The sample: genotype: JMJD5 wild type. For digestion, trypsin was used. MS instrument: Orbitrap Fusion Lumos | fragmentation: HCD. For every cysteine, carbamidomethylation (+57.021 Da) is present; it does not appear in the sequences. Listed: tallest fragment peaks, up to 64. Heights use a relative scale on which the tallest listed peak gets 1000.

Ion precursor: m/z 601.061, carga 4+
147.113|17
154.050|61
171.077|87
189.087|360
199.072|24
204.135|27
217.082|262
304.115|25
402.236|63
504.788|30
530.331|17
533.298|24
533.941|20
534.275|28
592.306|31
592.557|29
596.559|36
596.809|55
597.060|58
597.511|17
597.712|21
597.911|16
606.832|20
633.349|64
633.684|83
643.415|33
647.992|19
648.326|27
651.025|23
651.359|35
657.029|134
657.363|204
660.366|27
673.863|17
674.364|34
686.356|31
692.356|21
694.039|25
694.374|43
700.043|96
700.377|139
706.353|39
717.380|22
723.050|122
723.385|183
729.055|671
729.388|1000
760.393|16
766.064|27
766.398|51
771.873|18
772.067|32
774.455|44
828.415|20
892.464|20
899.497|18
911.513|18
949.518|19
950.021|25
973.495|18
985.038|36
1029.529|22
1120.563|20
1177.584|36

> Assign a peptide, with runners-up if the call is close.
SESEATSERVLFGPHMLKPTGK
Est. probability: 0.99
Other contenders: n/a

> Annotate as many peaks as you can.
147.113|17 y1
154.050|61 ?
171.077|87 ?
189.087|360 a2
199.072|24 b2-H2O
204.135|27 y2
217.082|262 b2
304.115|25 b3
402.236|63 y4
504.788|30 y9++
530.331|17 y5
533.298|24 y10++
533.941|20 ?
534.275|28 ?
592.306|31 ?
592.557|29 ?
596.559|36 p-H2O++++
596.809|55 p-NH3++++
597.060|58 p-NH3++++ iso1
597.511|17 ?
597.712|21 ?
597.911|16 ?
606.832|20 y11++
633.349|64 y17+++
633.684|83 y17+++ iso1
643.415|33 y6
647.992|19 ?
648.326|27 ?
651.025|23 ?
651.359|35 ?
657.029|134 y18+++
657.363|204 y18+++ iso1
660.366|27 ?
673.863|17 ?
674.364|34 ?
686.356|31 ?
692.356|21 ?
694.039|25 ?
694.374|43 ?
700.043|96 y19+++
700.377|139 y19+++ iso1
706.353|39 ?
717.380|22 ?
723.050|122 ?
723.385|183 ?
729.055|671 y20+++
729.388|1000 y20+++ iso1
760.393|16 ?
766.064|27 ?
766.398|51 ?
771.873|18 ?
772.067|32 y21+++
774.455|44 y7
828.415|20 ?
892.464|20 ?
899.497|18 ?
911.513|18 y8
949.518|19 y17++
950.021|25 y17++ iso1
973.495|18 ?
985.038|36 y18++
1029.529|22 ?
1120.563|20 ?
1177.584|36 ?

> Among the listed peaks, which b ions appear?
b2 and b3.

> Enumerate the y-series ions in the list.
y1, y2, y4, y5, y6, y7, y8, y9, y10, y11, y17, y18, y19, y20 and y21.